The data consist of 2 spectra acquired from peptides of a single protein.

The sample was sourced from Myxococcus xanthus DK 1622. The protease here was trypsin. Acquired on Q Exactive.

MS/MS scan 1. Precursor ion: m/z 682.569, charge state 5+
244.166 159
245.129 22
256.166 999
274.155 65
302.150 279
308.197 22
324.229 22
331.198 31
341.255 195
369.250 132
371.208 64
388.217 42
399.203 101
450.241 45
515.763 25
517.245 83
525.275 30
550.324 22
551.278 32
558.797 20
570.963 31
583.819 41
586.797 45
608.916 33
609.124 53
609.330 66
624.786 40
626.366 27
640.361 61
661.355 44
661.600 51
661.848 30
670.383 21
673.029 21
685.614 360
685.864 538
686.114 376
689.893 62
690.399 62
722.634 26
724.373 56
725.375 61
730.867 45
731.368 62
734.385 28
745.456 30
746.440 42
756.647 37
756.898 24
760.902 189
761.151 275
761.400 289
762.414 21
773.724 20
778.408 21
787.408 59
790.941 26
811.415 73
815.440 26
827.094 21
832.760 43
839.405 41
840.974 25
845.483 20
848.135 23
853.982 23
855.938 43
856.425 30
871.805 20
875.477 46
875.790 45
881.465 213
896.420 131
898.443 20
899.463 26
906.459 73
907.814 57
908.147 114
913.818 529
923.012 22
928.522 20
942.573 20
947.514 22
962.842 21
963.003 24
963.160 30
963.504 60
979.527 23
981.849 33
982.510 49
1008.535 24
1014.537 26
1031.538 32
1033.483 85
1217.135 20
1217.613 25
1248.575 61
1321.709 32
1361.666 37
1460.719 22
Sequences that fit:
- ALAIPGFPPLLEQHLTHLVISQHGDAQHGSPK 0.99
Assigned peaks: y2 244.166 | internal-FP 245.129 | b3 256.166 | internal-PGF 302.150 | internal-PPL 308.197 | internal-PLL 324.229 | y3 331.198 | a4 341.255 | b4 369.250 | y4 388.217 | internal-PGFP 399.203 | y10^2 517.245 | y5 525.275 | internal-PPLLE 550.324 | y16^3 570.963 | y12^2 624.786 | b7 670.383 | y7 724.373 | y14^2 730.867 | y14^2+i 731.368 | y21^3 773.724 | y15-18^2 778.408 | y15^2 787.408 | b15-17^2 790.941 | y22^3 811.415 | y8 839.405 | b16-18^2 840.974 | y16^2 855.938 | y24^3 881.465 | y9 896.420 | y17^2 906.459 | y25^3 913.818 | y26^3 962.842 | y18^2 963.003 | y27^3 981.849 | y19^2 1031.538 | y10 1033.483 | y12 1248.575 | y24^2 1321.709 | y13 1361.666 | y14 1460.719

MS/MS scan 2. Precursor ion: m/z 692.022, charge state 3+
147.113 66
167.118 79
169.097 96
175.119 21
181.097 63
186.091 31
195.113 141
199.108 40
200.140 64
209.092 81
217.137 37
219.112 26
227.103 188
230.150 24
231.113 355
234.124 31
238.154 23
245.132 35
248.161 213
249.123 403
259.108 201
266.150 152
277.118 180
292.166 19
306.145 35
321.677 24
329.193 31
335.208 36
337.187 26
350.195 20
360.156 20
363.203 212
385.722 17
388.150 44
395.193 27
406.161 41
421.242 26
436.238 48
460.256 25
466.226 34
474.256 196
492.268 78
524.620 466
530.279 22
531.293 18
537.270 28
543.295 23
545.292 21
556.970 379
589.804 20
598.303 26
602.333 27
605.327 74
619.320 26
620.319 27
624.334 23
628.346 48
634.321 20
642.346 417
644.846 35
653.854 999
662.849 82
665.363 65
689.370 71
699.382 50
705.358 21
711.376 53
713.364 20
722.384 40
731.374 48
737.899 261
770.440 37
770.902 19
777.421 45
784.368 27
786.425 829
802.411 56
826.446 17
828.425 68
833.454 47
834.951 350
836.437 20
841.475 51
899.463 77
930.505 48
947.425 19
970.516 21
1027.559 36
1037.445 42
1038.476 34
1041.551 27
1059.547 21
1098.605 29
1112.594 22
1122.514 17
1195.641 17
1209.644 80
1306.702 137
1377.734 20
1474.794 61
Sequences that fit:
- EFEPPPAPPAAEAKPAPETK 0.99
Assigned peaks: y1 147.113 | internal-PP-28 167.118 | internal-PA 169.097 | internal-PP 195.113 | internal-EP-28 199.108 | internal-AK 200.140 | internal-EP-18 209.092 | internal-EP 227.103 | y2-18 230.150 | y2 248.161 | a2 249.123 | b2-18 259.108 | internal-PPA 266.150 | b2 277.118 | internal-PPP 292.166 | y6^2 321.677 | internal-APPA 337.187 | internal-PPPA 363.203 | y7^2 385.722 | b3-18 388.150 | internal-PAPE 395.193 | b3 406.161 | y8^2 421.242 | internal-PPPAP 460.256 | internal-PPAAE 466.226 | y4 474.256 | internal-PPAPPA 531.293 | internal-PPAAEA 537.270 | y5 545.292 | y17^3 556.970 | y12^2 605.327 | y6-18 624.334 | y6 642.346 | y13-18^2 644.846 | y13^2 653.854 | y14^2 689.370 | y15^2 737.899 | y7 770.440 | y16-18^2 777.421 | y16^2 786.425 | y17-17^2 826.446 | y17^2 834.951 | y8 841.475 | y9 970.516 | y10 1041.551 | y11 1112.594 | y12 1209.644 | y13 1306.702 | y14 1377.734 | y15 1474.794

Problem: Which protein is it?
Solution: OB-fold nucleic acid binding domain protein (MXAN_2808, Q1D8J8).

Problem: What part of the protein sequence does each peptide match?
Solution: EFEPPPAPPAAEAKPAPETK (103-122), ALAIPGFPPLLEQHLTHLVISQHGDAQHGSPK (273-304).

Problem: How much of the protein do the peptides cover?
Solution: 52 of 466 residues (11%).